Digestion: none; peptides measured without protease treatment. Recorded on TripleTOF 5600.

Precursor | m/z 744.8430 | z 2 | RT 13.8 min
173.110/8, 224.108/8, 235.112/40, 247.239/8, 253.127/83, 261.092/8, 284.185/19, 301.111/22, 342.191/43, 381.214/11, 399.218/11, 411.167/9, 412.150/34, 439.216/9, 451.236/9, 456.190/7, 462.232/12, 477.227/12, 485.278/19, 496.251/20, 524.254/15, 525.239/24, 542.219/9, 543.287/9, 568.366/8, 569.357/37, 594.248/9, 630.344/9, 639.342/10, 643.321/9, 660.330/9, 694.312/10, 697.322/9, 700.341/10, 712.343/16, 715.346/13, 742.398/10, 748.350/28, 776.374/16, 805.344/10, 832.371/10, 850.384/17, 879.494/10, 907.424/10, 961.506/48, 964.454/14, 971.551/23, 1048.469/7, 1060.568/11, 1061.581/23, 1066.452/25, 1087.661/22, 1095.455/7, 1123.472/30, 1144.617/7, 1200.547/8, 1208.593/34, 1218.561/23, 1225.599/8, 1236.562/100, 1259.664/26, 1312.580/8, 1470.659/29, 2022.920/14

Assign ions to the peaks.
mz,ion
1236.562,b12
253.127,y2
412.150,b4
1123.472,b11
1066.452,b10
525.239,b5
1218.561,b12-H2O
850.384,b8
776.374,y7
964.454,y9
832.371,b8-H2O
594.248,b6-H2O
439.216,y8²⁺
411.167,int HTDG

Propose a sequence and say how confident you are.
[Gln->pyro-Glu]-QGDQLSTHTDGIPH
Estimated confidence: very high, 99%

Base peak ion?
m/z 1236.562 is assigned as b12, that is, the first 12 residues (QGDQLSTHTDGI), charge 1+.